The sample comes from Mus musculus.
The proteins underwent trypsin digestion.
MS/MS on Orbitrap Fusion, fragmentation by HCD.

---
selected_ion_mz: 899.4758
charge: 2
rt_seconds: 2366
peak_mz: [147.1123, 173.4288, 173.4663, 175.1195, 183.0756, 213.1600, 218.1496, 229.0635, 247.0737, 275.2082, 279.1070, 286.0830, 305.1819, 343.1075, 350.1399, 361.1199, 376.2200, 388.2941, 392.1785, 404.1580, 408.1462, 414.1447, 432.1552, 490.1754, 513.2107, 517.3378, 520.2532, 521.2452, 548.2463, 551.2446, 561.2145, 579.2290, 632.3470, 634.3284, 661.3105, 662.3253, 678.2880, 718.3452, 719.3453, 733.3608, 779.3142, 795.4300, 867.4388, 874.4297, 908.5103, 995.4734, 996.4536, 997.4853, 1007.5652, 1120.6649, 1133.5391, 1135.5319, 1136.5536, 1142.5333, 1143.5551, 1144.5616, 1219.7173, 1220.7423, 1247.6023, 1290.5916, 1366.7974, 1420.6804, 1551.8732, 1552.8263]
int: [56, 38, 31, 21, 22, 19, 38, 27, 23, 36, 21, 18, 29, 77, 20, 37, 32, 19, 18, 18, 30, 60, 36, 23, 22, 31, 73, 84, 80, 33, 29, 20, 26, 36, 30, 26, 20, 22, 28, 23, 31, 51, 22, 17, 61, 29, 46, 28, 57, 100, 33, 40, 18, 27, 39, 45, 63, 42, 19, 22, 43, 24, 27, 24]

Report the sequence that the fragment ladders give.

Precursor record: m/z 899.4758 | charge 2+ | neutral mass 1796.937 Da.

y series | from C-terminus | start H2O + H+ (19.018):
y1 147.1123: +128.0945 = K
y2 275.2082: +128.0959 = K
y3 388.2941: +113.0859 = L/I
y4 517.3378: +129.0437 = E
y6 795.4300: +278.0922 = possibly D + Y, or F + M, or M + M(+15.99) (order not shown)
y7 908.5103: +113.0803 = L/I
y8 1007.5652: +99.0549 = V
y9 1120.6649: +113.0997 = L/I
y10 1219.7173: +99.0524 = V
y11 1366.7974: +147.0801 = F
y? 1551.8732: +185.0758 = possibly A + N, or G + Q (order not shown)
Going from the last y ion to the whole peptide (MH+): 246.07 = possibly D + M (order not shown)

Stepping through the b ions from the N-terminus, beginning from a proton (1.007):
b2 247.0737: +246.0664 = possibly D + M (order not shown)
b? 361.1199: +114.0462 = a gap consistent with N, or G + G
b? 432.1552: +71.0353 = A
b? 579.2290: +147.0738 = F
b? 678.2880: +99.0590 = V

These singly charged ions give only part of the sequence: [246.0664][114.0462]AFVLVL[278.0922]ELKK. L = Leu or Ile.

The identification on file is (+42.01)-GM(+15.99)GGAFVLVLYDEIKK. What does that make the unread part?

- (+42.01)-GM(+15.99): calculated 246.067, observed 246.0664
- GG: calculated 114.043, observed 114.0462
- YD: calculated 278.090, observed 278.0922
Whole peptide: calculated 1796.938 Da, measured 1796.937.

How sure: 0.85
Fragment ions: 147.1123: y1+; 183.0756: b2-CH4SO+; 229.0635: b2-H2O+; 247.0737: b2+; 275.2082: y2+; 286.0830: b3-H2O+; 343.1075: b4-H2O+; 361.1199: b4+; 388.2941: y3+; 404.1580: a5+; 414.1447: b5-H2O+; 432.1552: b5+; 517.3378: y4+; 561.2145: b6-H2O+; 579.2290: b6+; 678.2880: b7+; 795.4300: y6+; 908.5103: y7+; 1007.5652: y8+; 1120.6649: y9+; 1219.7173: y10+; 1366.7974: y11+; 1551.8732: y14+